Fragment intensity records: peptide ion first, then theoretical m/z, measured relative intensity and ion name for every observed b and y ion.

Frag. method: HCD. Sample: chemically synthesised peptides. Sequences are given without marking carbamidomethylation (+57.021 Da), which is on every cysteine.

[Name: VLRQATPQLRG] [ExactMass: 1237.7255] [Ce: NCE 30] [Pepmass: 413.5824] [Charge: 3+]
213.160 | 20 (b2+)
232.140 | 20 (y2+)
249.163 | 20 (b4++)
284.682 | 20 (b5++)
285.672 | 290 (y5++)
335.206 | 30 (b6++)
345.224 | 110 (y3+)
369.261 | 30 (b3+)
473.283 | 170 (y4+)
497.319 | 40 (b4+)
513.794 | 70 (y9++)
568.357 | 170 (b5+)
570.336 | 999 (y5+)
669.404 | 100 (b6+)
671.383 | 20 (y6+)

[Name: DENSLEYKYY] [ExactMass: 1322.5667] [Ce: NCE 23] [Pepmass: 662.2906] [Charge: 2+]
182.081 | 789 (y1+)
245.077 | 569 (b2+)
345.145 | 659 (y2+)
359.120 | 280 (b3+)
446.152 | 400 (b4+)
473.239 | 509 (y3+)
490.222 | 70 (b8++)
540.256 | 170 (y8++)
559.236 | 200 (b5+)
571.754 | 100 (b9++)
636.303 | 709 (y4+)
688.278 | 360 (b6+)
765.345 | 999 (y5+)
851.342 | 310 (b7+)
878.429 | 559 (y6+)
965.461 | 440 (y7+)
979.437 | 320 (b8+)
1079.504 | 519 (y8+)
1142.500 | 959 (b9+)

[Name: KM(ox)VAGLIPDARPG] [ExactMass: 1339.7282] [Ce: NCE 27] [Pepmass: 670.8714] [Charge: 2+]
173.092 | 50 (y2+)
276.138 | 190 (b2+)
329.193 | 20 (y3+)
365.220 | 20 (b7++)
375.206 | 110 (b3+)
400.230 | 999 (y4+)
446.243 | 130 (b4+)
503.265 | 40 (b5+)
515.257 | 20 (y5+)
584.829 | 140 (b11++)
606.824 | 50 (y12++)
612.310 | 739 (y6+)
616.349 | 130 (b6+)
633.355 | 20 (b12++)
725.394 | 290 (y7+)
729.433 | 300 (b7+)
838.478 | 90 (y8+)
895.500 | 410 (y9+)
941.512 | 260 (b9+)
966.537 | 390 (y10+)
1065.605 | 430 (y11+)
1212.641 | 130 (y12+)

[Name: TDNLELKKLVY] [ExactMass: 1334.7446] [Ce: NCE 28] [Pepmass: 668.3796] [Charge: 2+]
182.081 | 719 (y1+)
217.082 | 230 (b2+)
281.150 | 280 (y2+)
331.125 | 400 (b3+)
394.234 | 20 (y3+)
444.209 | 150 (b4+)
471.766 | 20 (b8++)
503.321 | 30 (y8++)
522.329 | 150 (y4+)
528.308 | 250 (b9++)
560.342 | 549 (y9++)
573.251 | 160 (b5+)
577.843 | 999 (b10++)
617.856 | 120 (y10++)
650.424 | 140 (y5+)
686.336 | 100 (b6+)
763.508 | 210 (y6+)
814.430 | 30 (b7+)
892.550 | 300 (y7+)
942.525 | 140 (b8+)
1005.634 | 80 (y8+)
1055.609 | 270 (b9+)
1119.677 | 40 (y9+)
1154.678 | 110 (b10+)

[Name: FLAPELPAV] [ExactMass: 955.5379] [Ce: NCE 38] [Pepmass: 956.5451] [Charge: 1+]
118.086 | 10 (y1+)
189.123 | 130 (y2+)
261.160 | 679 (b2+)
286.176 | 999 (y3+)
332.197 | 170 (b3+)
399.260 | 150 (y4+)
429.250 | 50 (b4+)
558.292 | 70 (b5+)
625.356 | 40 (y6+)

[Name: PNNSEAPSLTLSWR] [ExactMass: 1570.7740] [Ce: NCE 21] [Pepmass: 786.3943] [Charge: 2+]
175.119 | 40 (y1+)
212.103 | 170 (b2+)
326.146 | 150 (b3+)
361.198 | 40 (y2+)
413.178 | 130 (b4+)
448.230 | 110 (y3+)
542.221 | 310 (b5+)
561.314 | 70 (y4+)
613.258 | 519 (b6+)
662.362 | 130 (y5+)
737.868 | 60 (y13++)
775.446 | 40 (y6+)
797.342 | 20 (b8+)
862.478 | 40 (y7+)
910.427 | 60 (b9+)
959.531 | 999 (y8+)
1011.474 | 30 (b10+)
1030.568 | 420 (y9+)
1124.558 | 40 (b11+)
1159.611 | 140 (y10+)
1246.643 | 100 (y11+)
1360.686 | 120 (y12+)

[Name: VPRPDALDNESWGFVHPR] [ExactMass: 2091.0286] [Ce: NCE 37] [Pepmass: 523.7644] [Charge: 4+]
175.119 | 170 (y1+)
197.128 | 30 (b2+)
205.119 | 50 (y3++)
254.653 | 30 (y4++)
272.172 | 609 (y2+)
283.158 | 30 (b5++)
300.161 | 10 (y7+++)
318.677 | 30 (b6++)
328.187 | 40 (y5++)
353.230 | 60 (b3+)
356.698 | 110 (y6++)
409.231 | 360 (y3+)
432.732 | 60 (b8++)
449.738 | 70 (y7++)
489.754 | 20 (b9++)
493.254 | 50 (y8++)
508.299 | 270 (y4+)
557.775 | 20 (y9++)
565.309 | 490 (b5+)
614.797 | 20 (y10++)
636.346 | 649 (b6+)
655.367 | 210 (y5+)
712.389 | 999 (y6+)
749.430 | 90 (b7+)
864.457 | 180 (b8+)
898.468 | 260 (y7+)
978.500 | 60 (b9+)
985.500 | 190 (y8+)
1107.543 | 10 (b10+)
1114.543 | 20 (y9+)

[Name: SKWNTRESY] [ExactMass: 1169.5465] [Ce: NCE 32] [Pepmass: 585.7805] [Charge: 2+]
182.081 | 40 (y1+)
216.134 | 240 (b2+)
269.113 | 20 (y2+)
402.214 | 70 (b3+)
495.244 | 20 (b8++)
542.265 | 80 (y8++)
554.257 | 40 (y4+)
655.305 | 80 (y5+)
769.348 | 340 (y6+)
955.427 | 999 (y7+)

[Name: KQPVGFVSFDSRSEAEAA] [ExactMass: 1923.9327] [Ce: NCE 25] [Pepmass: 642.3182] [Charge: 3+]
161.092 | 390 (y2+)
257.161 | 30 (b2+)
290.135 | 20 (y3+)
329.190 | 20 (b6++)
361.172 | 20 (y4+)
378.724 | 20 (b7++)
422.240 | 40 (b8++)
453.282 | 30 (b4+)
510.303 | 20 (b5+)
553.287 | 60 (b10++)
657.372 | 140 (b6+)
674.854 | 50 (b12++)
718.370 | 40 (b13++)
756.440 | 90 (b7+)
782.891 | 150 (b14++)
818.410 | 310 (b15++)
843.472 | 60 (b8+)
882.931 | 999 (b16++)
918.450 | 220 (b17++)
935.406 | 70 (y9+)
1169.507 | 30 (y11+)

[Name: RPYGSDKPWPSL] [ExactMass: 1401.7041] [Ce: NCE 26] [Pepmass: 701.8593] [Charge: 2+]
316.187 | 999 (y3+)
544.270 | 294 (b9++)
592.796 | 235 (b10++)
599.319 | 118 (y5+)
636.312 | 176 (b11++)
676.305 | 176 (b6+)
727.414 | 59 (y6+)
804.400 | 353 (b7+)
901.453 | 59 (b8+)
1087.532 | 940 (b9+)

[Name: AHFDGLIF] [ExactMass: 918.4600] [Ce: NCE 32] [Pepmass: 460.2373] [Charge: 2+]
166.086 | 989 (y1+)
209.103 | 300 (b2+)
279.170 | 80 (y2+)
356.172 | 140 (b3+)
471.199 | 90 (b4+)
528.220 | 330 (b5+)
641.304 | 999 (b6+)
754.388 | 90 (b7+)